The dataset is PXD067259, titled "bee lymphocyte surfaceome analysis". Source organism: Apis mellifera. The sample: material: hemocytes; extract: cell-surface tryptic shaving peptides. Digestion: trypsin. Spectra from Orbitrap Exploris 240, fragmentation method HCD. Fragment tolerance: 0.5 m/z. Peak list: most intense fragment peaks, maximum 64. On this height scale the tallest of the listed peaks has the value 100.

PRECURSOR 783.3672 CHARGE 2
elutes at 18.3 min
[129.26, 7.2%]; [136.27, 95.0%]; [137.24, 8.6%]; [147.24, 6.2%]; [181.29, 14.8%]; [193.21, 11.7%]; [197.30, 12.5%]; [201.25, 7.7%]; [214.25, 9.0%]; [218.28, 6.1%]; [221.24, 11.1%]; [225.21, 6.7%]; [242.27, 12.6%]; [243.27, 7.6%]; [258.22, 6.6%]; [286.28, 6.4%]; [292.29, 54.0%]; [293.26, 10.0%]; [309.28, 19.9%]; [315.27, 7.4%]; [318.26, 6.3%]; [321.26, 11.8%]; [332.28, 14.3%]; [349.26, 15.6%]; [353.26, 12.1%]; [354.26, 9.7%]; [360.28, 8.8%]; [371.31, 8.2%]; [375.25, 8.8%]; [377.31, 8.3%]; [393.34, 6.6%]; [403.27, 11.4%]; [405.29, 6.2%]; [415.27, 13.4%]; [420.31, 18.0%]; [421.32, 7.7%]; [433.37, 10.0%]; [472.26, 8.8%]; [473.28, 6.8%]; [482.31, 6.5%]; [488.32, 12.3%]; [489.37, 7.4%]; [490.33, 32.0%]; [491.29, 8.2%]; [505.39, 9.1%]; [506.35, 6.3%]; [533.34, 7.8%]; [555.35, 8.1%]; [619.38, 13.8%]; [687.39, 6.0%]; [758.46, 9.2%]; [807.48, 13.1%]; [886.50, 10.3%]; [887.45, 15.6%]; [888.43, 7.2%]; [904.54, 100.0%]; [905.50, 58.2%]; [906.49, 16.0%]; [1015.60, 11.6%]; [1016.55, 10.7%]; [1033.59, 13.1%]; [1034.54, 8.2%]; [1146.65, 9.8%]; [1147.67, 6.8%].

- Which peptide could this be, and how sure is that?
  AGYQLEPGMEGTNAK, 99%

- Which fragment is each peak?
  147.24 = y1 | 218.28 = y2 | 332.28 = y3 | 433.37 = y4 | 490.33 = y5 | 619.38 = y6 | 807.48 = y8 | 904.54 = y9 | 1033.59 = y10 | 1146.65 = y11 | 292.29 = b3 | 420.31 = b4 | 533.34 = b5 | 201.25 = y2-17 | 315.27 = y3-17 | 415.27 = y4-18 | 472.26 = y5-18 | 886.50 = y9-18 | 1015.60 = y10-18 | 403.27 = b4-17 | 505.39 = a5 | 136.27 = imm Y | 491.29 = y5 isotope | 905.50 = y9 isotope | 1034.54 = y10 isotope | 1147.67 = y11 isotope